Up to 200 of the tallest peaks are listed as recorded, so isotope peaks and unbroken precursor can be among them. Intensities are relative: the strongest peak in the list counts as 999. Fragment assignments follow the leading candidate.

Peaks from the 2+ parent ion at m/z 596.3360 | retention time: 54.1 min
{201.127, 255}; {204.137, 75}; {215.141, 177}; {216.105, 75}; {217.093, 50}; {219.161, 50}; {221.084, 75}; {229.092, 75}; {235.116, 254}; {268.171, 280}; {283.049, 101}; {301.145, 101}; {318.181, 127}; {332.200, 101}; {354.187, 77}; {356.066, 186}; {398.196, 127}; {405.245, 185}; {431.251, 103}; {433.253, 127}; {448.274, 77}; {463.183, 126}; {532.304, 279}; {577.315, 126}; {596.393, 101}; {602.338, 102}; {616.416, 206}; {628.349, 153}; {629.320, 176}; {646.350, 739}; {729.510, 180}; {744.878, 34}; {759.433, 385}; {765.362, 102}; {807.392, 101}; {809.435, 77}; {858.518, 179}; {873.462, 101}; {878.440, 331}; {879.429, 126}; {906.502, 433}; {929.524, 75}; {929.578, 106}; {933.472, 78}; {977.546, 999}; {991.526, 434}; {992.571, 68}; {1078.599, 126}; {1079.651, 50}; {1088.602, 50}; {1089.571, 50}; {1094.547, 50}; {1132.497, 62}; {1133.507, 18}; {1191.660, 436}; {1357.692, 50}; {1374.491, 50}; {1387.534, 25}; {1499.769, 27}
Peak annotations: y2 204.137, y3 318.181, y5 532.304, y6 646.350, y7 759.433, y8 906.502, y9 977.546, y10 1078.599, b2 215.141, b4 433.253, y6-18 628.349, y6-17 629.320, b3-18 268.171, int AFI 332.200
Candidates, best first: {"LTAFINTLNGK": "99%"}
Elemental formula: C54H90N14O16
Explained intensity: 44%
Bonds covered: 8 of 10

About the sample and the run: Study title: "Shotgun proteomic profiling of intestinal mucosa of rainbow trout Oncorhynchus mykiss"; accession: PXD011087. Organism(s): Oncorhynchus mykiss. Conditions of this sample: material: posterior intestinal mucosa; treatment: mock exposure (sterile tryptic soya broth); time: 3 days post exposure; extract: FASP tryptic digest. Digest: trypsin. MS instrument: TripleTOF 5600.